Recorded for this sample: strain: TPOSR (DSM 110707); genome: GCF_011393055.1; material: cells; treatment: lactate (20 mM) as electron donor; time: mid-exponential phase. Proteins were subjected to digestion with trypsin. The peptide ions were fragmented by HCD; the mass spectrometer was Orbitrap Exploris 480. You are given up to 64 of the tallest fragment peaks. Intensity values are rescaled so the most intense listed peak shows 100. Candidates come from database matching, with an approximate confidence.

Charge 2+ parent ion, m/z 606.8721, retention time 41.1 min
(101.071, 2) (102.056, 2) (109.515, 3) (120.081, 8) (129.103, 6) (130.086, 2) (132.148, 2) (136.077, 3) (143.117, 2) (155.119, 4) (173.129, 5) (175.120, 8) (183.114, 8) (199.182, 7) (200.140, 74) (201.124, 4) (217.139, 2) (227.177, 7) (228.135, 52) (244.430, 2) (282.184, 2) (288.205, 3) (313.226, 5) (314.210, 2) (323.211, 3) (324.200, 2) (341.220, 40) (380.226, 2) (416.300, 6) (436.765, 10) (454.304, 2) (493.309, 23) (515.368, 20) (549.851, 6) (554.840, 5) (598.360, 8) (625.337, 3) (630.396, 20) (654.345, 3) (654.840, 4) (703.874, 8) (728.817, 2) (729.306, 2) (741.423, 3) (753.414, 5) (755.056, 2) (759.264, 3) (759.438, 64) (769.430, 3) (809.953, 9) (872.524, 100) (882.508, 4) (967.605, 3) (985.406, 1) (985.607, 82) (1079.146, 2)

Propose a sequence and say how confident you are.
NLLLEDVKIR - 99%

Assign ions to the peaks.
175.120 = y1 +R, 288.205 = y2 +I, 416.300 = y3 +K, 515.368 = y4 +V, 630.396 = y5 +D, 759.438 = y6 +E, 380.226 = y6^2, 872.524 = y7 +L, 436.765 = y7^2, 985.607 = y8 +L, 493.309 = y8^2, 549.851 = y9^2 +L, 228.135 = b2 +NL, 341.220 = b3 +L, 454.304 = b4 +L, 741.423 = y6-18, 967.605 = y8-18, 323.211 = b3-18, 200.140 = a2, 313.226 = a3, 598.360 = parent-17^2, 199.182 = int LL-28, 227.177 = int LL, 102.056 = immonium E